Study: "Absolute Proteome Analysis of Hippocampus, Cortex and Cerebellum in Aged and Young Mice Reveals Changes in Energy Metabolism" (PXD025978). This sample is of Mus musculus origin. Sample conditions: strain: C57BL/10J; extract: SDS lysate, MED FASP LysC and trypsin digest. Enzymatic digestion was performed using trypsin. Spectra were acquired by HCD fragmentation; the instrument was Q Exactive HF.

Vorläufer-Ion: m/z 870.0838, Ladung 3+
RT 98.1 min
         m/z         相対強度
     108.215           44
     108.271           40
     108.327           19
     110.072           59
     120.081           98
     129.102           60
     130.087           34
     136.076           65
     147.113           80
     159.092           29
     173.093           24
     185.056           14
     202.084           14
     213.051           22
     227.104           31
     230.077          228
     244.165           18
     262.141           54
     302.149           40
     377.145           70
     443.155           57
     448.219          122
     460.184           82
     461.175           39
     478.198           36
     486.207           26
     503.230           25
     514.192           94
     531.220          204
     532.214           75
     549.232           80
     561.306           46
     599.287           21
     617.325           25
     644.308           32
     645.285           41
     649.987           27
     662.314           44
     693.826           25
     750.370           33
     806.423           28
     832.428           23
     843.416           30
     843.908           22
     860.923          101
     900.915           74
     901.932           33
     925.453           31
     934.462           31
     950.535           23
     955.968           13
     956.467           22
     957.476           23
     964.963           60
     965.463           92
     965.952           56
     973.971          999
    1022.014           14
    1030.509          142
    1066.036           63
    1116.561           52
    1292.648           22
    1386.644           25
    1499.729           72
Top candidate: DNFTAIPEGTNGVEERMSVIWDK [99%]
PTMs: none; Molecular formula: C113H174N30O39S; Share of listed intensity explained: 75%; Backbone bonds with an ion: 12 of 22; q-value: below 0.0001; Source protein: Dihydropyrimidinase-related protein 3 (Dpysl3, Q62188)
Peak assignments:
- 973.971: y17^2
- 230.077: b2
- 531.220: b5-18
- 1030.509: y18^2
- 448.219: y3
- 860.923: y15^2
- 120.081: imm(F)
- 965.463: y17-17^2
- 460.184: b4-18
- 147.113: y1
- 549.232: b5
- 532.214: b5-17
- 377.145: b3
- 1066.036: y19^2
- 964.963: y17-18^2
- 129.102: y1-18
- 965.952: b18-18^2
- 262.141: y2
- 1116.561: y20^2
- 561.306: y4
- 662.314: b6
- 645.285: b6-17
- 461.175: b4-17
- 478.198: b4
- 130.087: y1-17
- 644.308: b6-18
- 227.104: PE internal
- 925.453: y16^2
- 159.092: imm(W)
- 173.093: TA internal
- 1292.648: y10
- 213.051: b2-17
- 202.084: a2
- 1022.014: y18-17^2